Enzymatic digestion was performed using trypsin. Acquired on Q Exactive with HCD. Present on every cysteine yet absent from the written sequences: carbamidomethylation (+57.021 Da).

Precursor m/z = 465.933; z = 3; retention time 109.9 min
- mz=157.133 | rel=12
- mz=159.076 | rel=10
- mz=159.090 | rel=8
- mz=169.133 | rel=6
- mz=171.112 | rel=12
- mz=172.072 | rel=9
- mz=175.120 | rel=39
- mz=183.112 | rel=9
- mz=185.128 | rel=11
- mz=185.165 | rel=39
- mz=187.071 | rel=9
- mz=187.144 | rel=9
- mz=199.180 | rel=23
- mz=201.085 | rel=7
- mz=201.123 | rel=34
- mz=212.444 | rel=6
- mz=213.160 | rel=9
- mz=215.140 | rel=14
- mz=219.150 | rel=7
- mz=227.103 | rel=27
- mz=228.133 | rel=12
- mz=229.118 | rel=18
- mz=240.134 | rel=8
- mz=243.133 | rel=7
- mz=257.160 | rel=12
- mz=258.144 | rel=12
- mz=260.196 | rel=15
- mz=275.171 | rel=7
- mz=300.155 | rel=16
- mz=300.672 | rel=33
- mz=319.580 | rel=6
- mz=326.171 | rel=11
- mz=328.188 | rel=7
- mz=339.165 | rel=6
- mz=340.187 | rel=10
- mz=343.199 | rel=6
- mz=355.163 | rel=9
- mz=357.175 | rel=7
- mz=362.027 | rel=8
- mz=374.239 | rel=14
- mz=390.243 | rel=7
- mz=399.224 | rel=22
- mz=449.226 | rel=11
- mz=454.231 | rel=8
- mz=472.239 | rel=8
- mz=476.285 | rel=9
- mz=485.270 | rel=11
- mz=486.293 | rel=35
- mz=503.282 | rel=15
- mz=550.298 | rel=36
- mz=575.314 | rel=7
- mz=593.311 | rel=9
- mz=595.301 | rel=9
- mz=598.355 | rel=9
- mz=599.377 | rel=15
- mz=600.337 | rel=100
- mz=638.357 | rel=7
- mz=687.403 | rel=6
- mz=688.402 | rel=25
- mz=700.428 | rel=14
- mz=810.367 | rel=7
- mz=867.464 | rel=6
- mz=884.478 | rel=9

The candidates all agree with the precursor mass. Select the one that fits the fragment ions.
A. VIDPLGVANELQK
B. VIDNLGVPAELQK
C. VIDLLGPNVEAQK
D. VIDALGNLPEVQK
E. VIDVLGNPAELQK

Answer: D

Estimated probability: 0.99
Fragment assignments:
ion	m/z
y(2)	275.171
y(3)	374.239
y(4)	503.282
y(5)	600.337
y(5)^2	300.672
y(8)	884.478
b(2)	213.160
b(3)	328.188
b(4)	399.224
y(2)-H2O	257.160
y(2)-NH3	258.144
y(4)-H2O	485.270
y(8)-NH3	867.464
a(2)	185.165
int IDA	300.155
int PEV	326.171
int EVQ-H2O	339.165
int LPE	340.187
int EVQ	357.175
int NLPE	454.231